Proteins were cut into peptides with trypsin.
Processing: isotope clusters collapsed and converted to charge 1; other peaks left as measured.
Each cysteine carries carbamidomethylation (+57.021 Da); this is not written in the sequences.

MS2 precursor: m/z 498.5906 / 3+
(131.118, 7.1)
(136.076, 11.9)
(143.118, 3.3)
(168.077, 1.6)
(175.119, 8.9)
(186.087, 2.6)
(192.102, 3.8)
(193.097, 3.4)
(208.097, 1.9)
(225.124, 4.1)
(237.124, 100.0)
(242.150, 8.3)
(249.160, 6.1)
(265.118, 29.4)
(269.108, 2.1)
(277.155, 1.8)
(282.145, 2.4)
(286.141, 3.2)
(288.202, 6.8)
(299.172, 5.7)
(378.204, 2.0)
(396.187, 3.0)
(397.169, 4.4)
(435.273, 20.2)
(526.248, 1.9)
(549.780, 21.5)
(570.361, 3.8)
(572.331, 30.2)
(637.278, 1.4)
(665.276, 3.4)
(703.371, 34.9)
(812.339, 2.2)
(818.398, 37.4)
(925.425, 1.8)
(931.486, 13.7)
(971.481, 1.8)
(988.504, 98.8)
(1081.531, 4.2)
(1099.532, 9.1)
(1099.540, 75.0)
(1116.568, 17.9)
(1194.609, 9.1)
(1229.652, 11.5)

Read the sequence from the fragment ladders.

With m/z 498.5906 and charge 3+, the precursor has a neutral mass of 1492.750 Da.

We read the y series from the C-terminus, starting from water plus a proton (19.018):
y1 175.119: +156.101 = R
y2 288.202: +113.083 = L/I
y3 435.273: +147.071 = F
y4 572.331: +137.058 = H
y5 703.371: +131.040 = M
y6 818.398: +115.027 = D
y7 931.486: +113.088 = L/I
y8 988.504: +57.018 = G
y9 1116.568: +128.064 = Q
y10 1229.652: +113.084 = L/I
From the end of the y ladder to the whole peptide (MH+): 264.11 = a gap consistent with T + Y

b series | from N-terminus | start H+ (1.007):
b2 265.118: +264.111 = a gap consistent with T + Y
b3 378.204: +113.086 = L/I

The steps fix <gap 264.111>LQGLDMHFLR, where a mass stands for residues that they leave open. Each L may be isoleucine.

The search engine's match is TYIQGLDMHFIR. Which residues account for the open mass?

264.111: TY, 264.111 by calculation
Calculated mass 1492.750 Da; observed 1492.750 Da.

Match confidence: 99%
Fragment ions:
136.076	Y immonium
175.119	y1
186.087	int. QG
237.124	a2
242.150	int. IQ
249.160	int. YI-CO
265.118	b2
269.108	int. MH
277.155	int. YI
286.141	int. GLD
288.202	y2
299.172	int. IQG
378.204	b3
435.273	y3
549.780	y9-H2O++
572.331	y4
703.371	y5
818.398	y6
931.486	y7
971.481	y8-NH3
988.504	y8
1099.532	y9-NH3
1116.568	y9
1229.652	y10